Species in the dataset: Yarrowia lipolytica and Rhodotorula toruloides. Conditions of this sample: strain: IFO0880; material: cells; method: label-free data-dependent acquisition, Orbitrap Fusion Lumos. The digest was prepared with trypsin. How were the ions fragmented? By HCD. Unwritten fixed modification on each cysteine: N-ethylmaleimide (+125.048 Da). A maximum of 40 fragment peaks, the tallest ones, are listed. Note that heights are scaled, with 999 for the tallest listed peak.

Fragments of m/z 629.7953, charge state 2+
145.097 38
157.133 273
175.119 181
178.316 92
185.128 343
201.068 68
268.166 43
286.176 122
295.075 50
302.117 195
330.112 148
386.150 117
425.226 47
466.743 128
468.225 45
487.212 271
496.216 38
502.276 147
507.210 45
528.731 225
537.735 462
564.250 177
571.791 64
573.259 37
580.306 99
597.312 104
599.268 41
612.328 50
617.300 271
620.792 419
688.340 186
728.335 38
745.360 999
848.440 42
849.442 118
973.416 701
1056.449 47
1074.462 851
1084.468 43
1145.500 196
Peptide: LATCGADNNVR (firm)
PTMs: only the fixed ones
Chemical formula: C50H83N17O19S
Precursor error: -0.9 ppm
Bond coverage: 8 of 10
Residues the ladder does not order: N8-V10
Identified fragments:
145.097 38 unassigned
157.133 273 a2+
175.119 181 y1+
178.316 92 unassigned
185.128 343 b2+
201.068 68 unassigned
268.166 43 b3-H2O+
286.176 122 b3+
295.075 50 unassigned
302.117 195 int(TC-CO)
330.112 148 int(TC)
386.150 117 unassigned
425.226 47 unassigned
466.743 128 unassigned
468.225 45 unassigned
487.212 271 y8++
496.216 38 b4-H2O+
502.276 147 y4+
507.210 45 unassigned
528.731 225 y9-H2O++
537.735 462 y9++
564.250 177 y10-H2O++
571.791 64 unassigned
573.259 37 y10++
580.306 99 unassigned
597.312 104 unassigned
599.268 41 unassigned
612.328 50 unassigned
617.300 271 y5+
620.792 419 precursor-H2O++
688.340 186 y6+
728.335 38 y7-NH3+
745.360 999 y7+
848.440 42 unassigned
849.442 118 unassigned
973.416 701 y8+
1056.449 47 y9-H2O+
1074.462 851 y9+
1084.468 43 b10+
1145.500 196 y10+